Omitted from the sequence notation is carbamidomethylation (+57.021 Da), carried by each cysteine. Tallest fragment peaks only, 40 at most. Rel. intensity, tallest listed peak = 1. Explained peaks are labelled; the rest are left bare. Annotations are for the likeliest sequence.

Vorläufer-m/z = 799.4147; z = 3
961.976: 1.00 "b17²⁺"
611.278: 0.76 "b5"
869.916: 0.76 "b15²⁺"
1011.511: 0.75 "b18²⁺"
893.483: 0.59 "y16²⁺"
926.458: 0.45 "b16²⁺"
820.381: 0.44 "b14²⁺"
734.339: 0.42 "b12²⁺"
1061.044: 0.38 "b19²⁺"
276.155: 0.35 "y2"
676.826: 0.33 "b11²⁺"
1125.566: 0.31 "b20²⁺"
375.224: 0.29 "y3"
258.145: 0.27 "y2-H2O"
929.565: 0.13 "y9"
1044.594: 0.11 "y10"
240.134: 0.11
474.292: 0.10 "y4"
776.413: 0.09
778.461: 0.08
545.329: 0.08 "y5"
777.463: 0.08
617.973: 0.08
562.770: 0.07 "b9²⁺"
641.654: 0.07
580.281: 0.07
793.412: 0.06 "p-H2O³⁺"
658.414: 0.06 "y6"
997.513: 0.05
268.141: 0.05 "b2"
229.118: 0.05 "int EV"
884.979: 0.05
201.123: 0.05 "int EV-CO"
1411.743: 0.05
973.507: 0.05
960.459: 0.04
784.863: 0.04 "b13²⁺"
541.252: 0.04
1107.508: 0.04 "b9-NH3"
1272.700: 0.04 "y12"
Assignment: (-17.03)-QREVDERVELDDTAVLAVVEK
ID confidence: 0.99
Other possibilities: none
Explained intensity: 90%
Bond coverage: 13 of 20
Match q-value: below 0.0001
From protein: GatB/YqeY domain-containing protein (H16_A2727, Q0K865)
Position in protein: 35-55
Protein's organism: Cupriavidus necator
Measured neutral mass: 2395.222 Da

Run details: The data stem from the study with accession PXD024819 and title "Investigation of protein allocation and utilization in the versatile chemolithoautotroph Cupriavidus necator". Sample species: Cupriavidus necator H16. Conditions of this sample: strain: H16 (DSM 428); genome: GCA_000009285.2; material: whole cells; setting: chemostat steady state; medium: minimal medium, ammonium limitation (fructose carbon source); dilution rate: 0.20 per hour. The protease used was trypsin. Instrument = Q Exactive HF; fragmentation = HCD.